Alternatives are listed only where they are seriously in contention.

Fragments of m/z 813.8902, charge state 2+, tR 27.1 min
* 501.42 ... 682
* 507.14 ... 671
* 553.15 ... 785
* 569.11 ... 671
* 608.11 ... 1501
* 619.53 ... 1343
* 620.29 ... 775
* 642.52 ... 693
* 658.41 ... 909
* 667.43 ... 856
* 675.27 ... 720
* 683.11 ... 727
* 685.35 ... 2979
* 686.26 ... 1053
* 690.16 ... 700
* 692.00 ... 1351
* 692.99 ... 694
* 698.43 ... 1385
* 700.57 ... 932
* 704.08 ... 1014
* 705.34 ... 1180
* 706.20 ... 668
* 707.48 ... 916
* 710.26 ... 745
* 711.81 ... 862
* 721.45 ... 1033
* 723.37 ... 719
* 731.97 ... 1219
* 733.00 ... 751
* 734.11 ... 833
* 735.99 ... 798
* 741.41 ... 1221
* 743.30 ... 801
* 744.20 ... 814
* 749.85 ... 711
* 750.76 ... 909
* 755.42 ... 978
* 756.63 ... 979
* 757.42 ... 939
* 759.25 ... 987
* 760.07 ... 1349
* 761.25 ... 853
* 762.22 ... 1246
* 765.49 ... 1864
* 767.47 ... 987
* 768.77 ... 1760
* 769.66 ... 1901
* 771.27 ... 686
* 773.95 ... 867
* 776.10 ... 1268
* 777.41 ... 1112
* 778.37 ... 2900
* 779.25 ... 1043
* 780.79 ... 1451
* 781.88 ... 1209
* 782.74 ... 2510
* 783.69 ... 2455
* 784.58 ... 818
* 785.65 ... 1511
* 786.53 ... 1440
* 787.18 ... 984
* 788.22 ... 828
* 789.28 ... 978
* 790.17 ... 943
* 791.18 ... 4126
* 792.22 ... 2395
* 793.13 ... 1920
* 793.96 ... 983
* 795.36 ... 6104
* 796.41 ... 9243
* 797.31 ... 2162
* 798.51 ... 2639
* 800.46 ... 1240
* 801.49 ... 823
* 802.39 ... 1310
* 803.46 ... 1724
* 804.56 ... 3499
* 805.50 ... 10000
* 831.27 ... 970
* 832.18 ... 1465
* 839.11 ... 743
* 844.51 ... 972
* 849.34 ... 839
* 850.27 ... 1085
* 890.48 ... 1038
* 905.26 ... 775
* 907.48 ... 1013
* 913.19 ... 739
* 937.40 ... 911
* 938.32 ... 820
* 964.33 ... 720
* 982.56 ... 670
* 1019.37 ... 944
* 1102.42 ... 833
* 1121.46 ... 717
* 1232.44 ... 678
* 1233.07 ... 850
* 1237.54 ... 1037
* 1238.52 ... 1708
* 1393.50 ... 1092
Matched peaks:
804.56: prec-H2O²⁺
778.37: b6
608.11: y5
1393.50: b11
779.25: b6 M+1
721.45: y6
1019.37: b8
849.34: y7
1102.42: b9-H2O or y9-H2O
964.33: y8
749.85: y12²⁺
Assignment: QFAC[+57.0215]RDQITC[+57.0215]ISK
Est. probability: 99%
Formula: C67H111N21O22S2 | Intensity explained: 11% | Cleavages seen: 6 of 12 | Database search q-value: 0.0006 | Source protein: Prolow-density lipoprotein receptor-related protein 1 (Lrp1, Q91ZX7) | Residues: 32-44 | Organism: Mus musculus | Order not shown by the fragments: F2-R5, T9-I11, S12-K13

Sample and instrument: In terms of species, the sample is from Mus musculus. Experimental condition: material: pulmonary artery smooth muscle cells; genotype: BMPR2 mutant, PERK conditional knockout; treatment: hypoxia. Peptides were produced with trypsin as the protease. Note that the instrument was Orbitrap Fusion ETD. Fragments were measured at unit resolution, so match them within 0.5 m/z.